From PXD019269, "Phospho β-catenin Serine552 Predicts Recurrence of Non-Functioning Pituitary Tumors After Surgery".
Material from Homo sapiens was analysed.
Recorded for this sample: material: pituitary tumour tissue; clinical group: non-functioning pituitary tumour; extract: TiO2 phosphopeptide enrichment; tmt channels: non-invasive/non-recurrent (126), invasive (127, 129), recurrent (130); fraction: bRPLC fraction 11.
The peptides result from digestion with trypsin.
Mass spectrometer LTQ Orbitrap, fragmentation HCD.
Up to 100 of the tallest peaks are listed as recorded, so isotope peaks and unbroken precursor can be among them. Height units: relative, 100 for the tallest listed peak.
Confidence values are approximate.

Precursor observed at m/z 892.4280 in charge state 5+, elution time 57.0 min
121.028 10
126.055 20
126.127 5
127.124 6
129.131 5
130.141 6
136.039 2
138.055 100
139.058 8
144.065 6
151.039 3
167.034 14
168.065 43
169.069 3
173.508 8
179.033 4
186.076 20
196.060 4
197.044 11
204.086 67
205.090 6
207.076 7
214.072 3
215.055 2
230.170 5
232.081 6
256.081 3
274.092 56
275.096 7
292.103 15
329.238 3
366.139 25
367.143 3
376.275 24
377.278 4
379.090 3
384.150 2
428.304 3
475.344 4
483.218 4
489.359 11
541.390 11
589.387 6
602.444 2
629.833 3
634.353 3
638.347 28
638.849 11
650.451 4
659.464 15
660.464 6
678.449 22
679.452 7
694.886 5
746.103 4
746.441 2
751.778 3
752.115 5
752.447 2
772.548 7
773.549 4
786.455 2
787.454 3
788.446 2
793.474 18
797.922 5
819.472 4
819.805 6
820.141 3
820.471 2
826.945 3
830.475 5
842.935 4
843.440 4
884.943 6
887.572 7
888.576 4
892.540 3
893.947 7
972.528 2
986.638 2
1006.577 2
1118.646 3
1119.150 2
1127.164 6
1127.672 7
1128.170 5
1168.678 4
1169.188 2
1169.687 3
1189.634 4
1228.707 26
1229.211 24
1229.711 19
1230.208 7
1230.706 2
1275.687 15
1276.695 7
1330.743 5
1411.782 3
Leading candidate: (+229.16)-VVLHPN(+2204.77)YSQVDIGLIK(+229.16)
Confidence: probable, 90%
Modifications: a TMT 6/10/11-plex tag on the N-terminus, an N-glycan of composition HexNAc4Hex5NeuAc2 on N6 and a TMT 6/10/11-plex tag on K16
Precursor error: +0.3 ppm
Intensity explained: 70%
Cleavages seen: 11 of 15
Protein: Haptoglobin (HP, P00738)
Location: 236-251
Organism: Homo sapiens
Stretches of unproven order: P5-Q9
Explained peaks:
376.275	y1
489.359	y2
602.444	y3
659.464	y4
772.548	y5
887.572	y6
986.638	y7
788.446	y12++
329.238	b1
428.304	b2
541.390	b3
678.449	b4
634.353	b9++
650.451	a4
138.055	oxonium HexNAc fragment
144.065	oxonium HexNAc fragment
168.065	oxonium HexNAc-2H2O
186.076	oxonium HexNAc-H2O
204.086	oxonium HexNAc
274.092	oxonium NeuAc-H2O
292.103	oxonium NeuAc
366.139	oxonium HexHexNAc
751.778	Y0+++
819.472	Y1+++
1127.164	Y0++
1228.707	Y1++
230.170	intact tag
126.127	tag reporter
127.124	tag reporter
129.131	tag reporter
130.141	tag reporter
139.058	oxonium HexNAc fragment iso1
169.069	oxonium HexNAc-2H2O iso1
205.090	oxonium HexNAc iso1
275.096	oxonium NeuAc-H2O iso1
367.143	oxonium HexHexNAc iso1
377.278	y1 iso1
660.464	y4 iso1
679.452	b4 iso1
752.115	Y0+++ iso1
752.447	Y0+++ iso2
773.549	y5 iso1
819.805	Y1+++ iso1
820.141	Y1+++ iso2
820.471	Y1+++ iso3
888.576	y6 iso1
1127.672	Y0++ iso1
1128.170	Y0++ iso2
1229.211	Y1++ iso1
1229.711	Y1++ iso2
1230.208	Y1++ iso3